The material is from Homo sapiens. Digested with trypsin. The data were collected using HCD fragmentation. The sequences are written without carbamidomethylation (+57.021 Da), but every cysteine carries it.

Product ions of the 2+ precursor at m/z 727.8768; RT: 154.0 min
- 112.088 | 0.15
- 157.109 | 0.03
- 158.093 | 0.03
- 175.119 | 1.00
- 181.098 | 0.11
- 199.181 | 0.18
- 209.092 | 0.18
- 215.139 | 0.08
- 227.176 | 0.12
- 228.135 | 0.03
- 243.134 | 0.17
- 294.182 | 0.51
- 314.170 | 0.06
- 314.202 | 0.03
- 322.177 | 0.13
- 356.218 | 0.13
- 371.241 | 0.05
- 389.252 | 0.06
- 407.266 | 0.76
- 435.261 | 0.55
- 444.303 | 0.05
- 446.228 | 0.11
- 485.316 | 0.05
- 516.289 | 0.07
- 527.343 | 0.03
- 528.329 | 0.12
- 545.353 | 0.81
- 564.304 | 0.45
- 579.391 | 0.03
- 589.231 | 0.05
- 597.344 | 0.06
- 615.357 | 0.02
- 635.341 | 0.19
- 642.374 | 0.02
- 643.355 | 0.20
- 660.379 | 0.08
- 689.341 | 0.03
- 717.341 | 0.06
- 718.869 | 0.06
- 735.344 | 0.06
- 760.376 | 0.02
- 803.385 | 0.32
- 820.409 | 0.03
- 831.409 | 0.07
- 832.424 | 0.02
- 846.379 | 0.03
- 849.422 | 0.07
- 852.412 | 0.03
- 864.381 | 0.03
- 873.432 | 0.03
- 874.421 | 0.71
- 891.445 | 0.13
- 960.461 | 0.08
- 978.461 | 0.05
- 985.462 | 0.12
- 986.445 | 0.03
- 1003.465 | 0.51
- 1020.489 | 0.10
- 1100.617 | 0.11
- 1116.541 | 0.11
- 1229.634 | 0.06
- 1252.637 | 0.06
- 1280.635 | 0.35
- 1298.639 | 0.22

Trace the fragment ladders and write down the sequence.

Precursor m/z 727.8768, charge 2+, neutral mass 1453.739 Da.

y ions, from the C-terminus, starting at water plus a proton (19.018):
y1 175.119: +156.101 = R
y3 444.303: +269.184 = a gap consistent with L/I + R
y4 545.353: +101.050 = T
y5 660.379: +115.026 = D
y6 820.409: +160.030 = C(+57.02)
y7 891.445: +71.036 = A
y8 1020.489: +129.044 = E
Taking the last y ion from MH+ leaves 434.26 = residues left unassigned

b fragments, read from the N-terminus, starting with one proton (1.007):
b2 209.092: +208.085 = a gap consistent with A + H
b3 322.177: +113.085 = L/I
b4 435.261: +113.084 = L/I
b5 564.304: +129.043 = E
b6 635.341: +71.037 = A
b 1280.635: +645.294 = residues left unassigned
Gap between the last b ion and the whole peptide (MH+, less water): 156.10 = R

So far the sequence reads [gap 208.085]LLEACDT[gap 269.184]R, with masses in place of the unread parts. L stands for leucine or isoleucine, which have the same mass.

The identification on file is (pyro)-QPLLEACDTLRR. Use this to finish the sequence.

(pyro)-QP weighs 208.085, for the gap of 208.085.
LR weighs 269.185, for the gap of 269.184.
Total: 1453.735 Da calculated, 1453.739 Da from the precursor.

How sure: secure, 99%
What each peak is: {"175.12": "y1", "545.35": "y4", "407.27": "a4", "874.42": "y7-NH3", "435.26": "b4", "1003.47": "y8-NH3", "294.18": "a3", "564.30": "b5", "1280.64": "b11", "803.39": "y6-NH3", "643.36": "y5-NH3", "635.34": "b6", "209.09": "b2", "199.18": "internal-LL-CO", "243.13": "internal-LE", "112.09": "immonium R-NH3", "891.45": "y7", "356.22": "internal-LLE", "322.18": "b3", "528.33": "y4-NH3", "227.18": "internal-LL", "181.10": "a2", "1116.54": "y9-NH3", "446.23": "y7++", "1020.49": "y8", "215.14": "internal-TL", "660.38": "y5", "718.87": "parent-H2O++", "314.17": "internal-LEA", "1229.63": "y10-NH3", "1252.64": "a11", "444.30": "y3", "371.24": "internal-TLR", "820.41": "y6", "527.34": "y4-H2O", "873.43": "y7-H2O", "158.09": "y1-NH3", "157.11": "y1-H2O", "642.37": "y5-H2O"}